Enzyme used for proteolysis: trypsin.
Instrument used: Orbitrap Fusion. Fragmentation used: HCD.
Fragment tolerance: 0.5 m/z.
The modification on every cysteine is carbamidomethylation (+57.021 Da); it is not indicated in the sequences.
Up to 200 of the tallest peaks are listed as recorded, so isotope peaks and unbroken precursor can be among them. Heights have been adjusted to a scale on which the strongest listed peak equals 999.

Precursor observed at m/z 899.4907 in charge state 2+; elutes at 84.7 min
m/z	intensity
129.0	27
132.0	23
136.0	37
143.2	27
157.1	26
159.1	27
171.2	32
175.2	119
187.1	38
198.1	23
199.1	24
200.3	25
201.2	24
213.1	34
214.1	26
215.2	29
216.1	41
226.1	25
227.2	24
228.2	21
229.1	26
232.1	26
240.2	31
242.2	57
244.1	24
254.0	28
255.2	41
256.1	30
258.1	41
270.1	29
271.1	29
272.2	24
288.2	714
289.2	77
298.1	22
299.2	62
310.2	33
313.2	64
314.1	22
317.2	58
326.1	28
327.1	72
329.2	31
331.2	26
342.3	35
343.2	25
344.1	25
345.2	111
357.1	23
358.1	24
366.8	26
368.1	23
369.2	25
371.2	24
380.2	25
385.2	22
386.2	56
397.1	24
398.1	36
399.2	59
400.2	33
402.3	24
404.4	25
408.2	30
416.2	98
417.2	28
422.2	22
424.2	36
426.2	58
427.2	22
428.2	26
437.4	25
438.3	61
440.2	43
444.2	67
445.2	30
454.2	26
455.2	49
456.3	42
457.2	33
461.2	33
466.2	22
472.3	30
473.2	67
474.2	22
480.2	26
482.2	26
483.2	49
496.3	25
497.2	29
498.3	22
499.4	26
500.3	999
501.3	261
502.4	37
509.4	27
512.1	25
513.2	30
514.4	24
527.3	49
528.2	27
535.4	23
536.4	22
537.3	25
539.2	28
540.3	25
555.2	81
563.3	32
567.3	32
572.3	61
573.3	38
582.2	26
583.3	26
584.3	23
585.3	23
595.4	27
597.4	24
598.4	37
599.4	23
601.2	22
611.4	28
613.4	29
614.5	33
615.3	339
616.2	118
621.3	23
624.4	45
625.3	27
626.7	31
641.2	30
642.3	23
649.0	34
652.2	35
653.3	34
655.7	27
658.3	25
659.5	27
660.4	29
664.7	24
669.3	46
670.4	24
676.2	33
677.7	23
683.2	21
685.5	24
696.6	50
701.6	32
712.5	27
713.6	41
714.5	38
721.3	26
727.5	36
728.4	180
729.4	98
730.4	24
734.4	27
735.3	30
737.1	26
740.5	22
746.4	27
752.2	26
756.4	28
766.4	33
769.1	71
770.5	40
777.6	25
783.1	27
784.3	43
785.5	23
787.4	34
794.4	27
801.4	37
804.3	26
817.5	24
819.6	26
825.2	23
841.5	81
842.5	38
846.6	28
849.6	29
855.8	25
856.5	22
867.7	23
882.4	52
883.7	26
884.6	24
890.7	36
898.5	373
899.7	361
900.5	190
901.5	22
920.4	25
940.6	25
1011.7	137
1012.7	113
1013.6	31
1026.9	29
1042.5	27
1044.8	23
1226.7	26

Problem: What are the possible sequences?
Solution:
1. VSSGLQSQLGLIDPDIR, 99%

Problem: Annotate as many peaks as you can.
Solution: a2 (159.1), y1 (175.2), b2 (187.1), y2 (288.2), b4-H2O (313.2), b4 (331.2), a5 (416.2), b5-H2O (426.2), b5-H2O iso1 (427.2), y4 (500.3), y4 iso1 (501.3), b6-NH3 (555.2), b6 (572.3), y5 (615.3), y5 iso1 (616.2), y6 (728.4), y6 iso1 (729.4), b8 (787.4), y7 (841.5), y7 iso1 (842.5), b9-H2O (882.4), y9 (1011.7), y11 (1226.7)

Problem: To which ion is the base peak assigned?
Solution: The ion at m/z 500.3 is y4, corresponding to the last 4 residues (PDIR), charge 1+.

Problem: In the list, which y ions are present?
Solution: y1, y2, y4, y5, y6, y7, y9 and y11.

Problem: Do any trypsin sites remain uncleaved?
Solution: It has none.

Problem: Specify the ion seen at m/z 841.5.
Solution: m/z 841.5 is identified as y7, representing the last 7 residues (LIDPDIR), charge 1+.